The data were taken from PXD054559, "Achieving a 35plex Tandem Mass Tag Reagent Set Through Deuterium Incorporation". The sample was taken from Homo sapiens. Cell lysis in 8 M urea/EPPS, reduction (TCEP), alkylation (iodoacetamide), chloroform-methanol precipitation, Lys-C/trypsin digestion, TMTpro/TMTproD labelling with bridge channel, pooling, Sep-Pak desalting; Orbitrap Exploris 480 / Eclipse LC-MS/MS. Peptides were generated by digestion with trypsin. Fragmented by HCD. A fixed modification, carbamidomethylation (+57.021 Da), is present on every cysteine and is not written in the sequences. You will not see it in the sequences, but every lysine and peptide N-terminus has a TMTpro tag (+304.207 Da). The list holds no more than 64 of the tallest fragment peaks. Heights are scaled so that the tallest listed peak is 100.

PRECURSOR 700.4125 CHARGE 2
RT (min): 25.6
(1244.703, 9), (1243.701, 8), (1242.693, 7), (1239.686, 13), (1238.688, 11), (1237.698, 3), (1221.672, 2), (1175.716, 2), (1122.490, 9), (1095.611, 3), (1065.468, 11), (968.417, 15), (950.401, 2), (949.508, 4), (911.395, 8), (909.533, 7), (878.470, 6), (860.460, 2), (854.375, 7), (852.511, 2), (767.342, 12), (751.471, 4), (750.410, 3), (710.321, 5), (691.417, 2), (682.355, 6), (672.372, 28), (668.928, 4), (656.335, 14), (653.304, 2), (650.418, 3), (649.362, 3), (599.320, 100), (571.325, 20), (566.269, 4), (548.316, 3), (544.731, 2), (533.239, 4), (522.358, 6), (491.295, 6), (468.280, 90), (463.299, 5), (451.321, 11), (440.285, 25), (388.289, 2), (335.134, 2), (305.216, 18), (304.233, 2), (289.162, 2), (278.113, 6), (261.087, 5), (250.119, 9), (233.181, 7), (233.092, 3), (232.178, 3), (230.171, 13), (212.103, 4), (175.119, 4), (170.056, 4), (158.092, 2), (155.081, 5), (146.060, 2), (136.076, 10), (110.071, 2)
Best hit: WGTTQAK, 0.90
Modified residues: only the fixed ones
Chemical formula: C51[13C]14H104N12[15N]4O17
Precursor error: -0.9 ppm
Share of listed intensity explained: 14%
Backbone bonds with an ion: 6 of 6
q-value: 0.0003
Protein match: Disco-interacting protein 2 homolog B (DIP2B, Q9P265)
Species: Homo sapiens
Assignments:
(1244.703, 9) "none", (1243.701, 8) "none", (1242.693, 7) "none", (1239.686, 13) "none", (1238.688, 11) "none", (1237.698, 3) "none", (1221.672, 2) "none", (1175.716, 2) "none", (1122.490, 9) "none", (1095.611, 3) "none", (1065.468, 11) "none", (968.417, 15) "none", (950.401, 2) "none", (949.508, 4) "b_6", (911.395, 8) "none", (909.533, 7) "y_6", (878.470, 6) "b_5", (860.460, 2) "b_5-H2O", (854.375, 7) "none", (852.511, 2) "y_5", (767.342, 12) "none", (751.471, 4) "y_4", (750.410, 3) "b_4", (710.321, 5) "none", (691.417, 2) "none", (682.355, 6) "none", (672.372, 28) "none", (668.928, 4) "none", (656.335, 14) "none", (653.304, 2) "none", (650.418, 3) "y_3", (649.362, 3) "b_3", (599.320, 100) "none", (571.325, 20) "none", (566.269, 4) "none", (548.316, 3) "b_2", (544.731, 2) "none", (533.239, 4) "none", (522.358, 6) "y_2", (491.295, 6) "b_1", (468.280, 90) "none", (463.299, 5) "a_1", (451.321, 11) "y_1", (440.285, 25) "none", (388.289, 2) "none", (335.134, 2) "none", (305.216, 18) "cleaved tag", (304.233, 2) "none", (289.162, 2) "none", (278.113, 6) "none", (261.087, 5) "none", (250.119, 9) "none", (233.181, 7) "none", (233.092, 3) "none", (232.178, 3) "none", (230.171, 13) "none", (212.103, 4) "none", (175.119, 4) "none", (170.056, 4) "none", (158.092, 2) "none", (155.081, 5) "none", (146.060, 2) "none", (136.076, 10) "none", (110.071, 2) "none"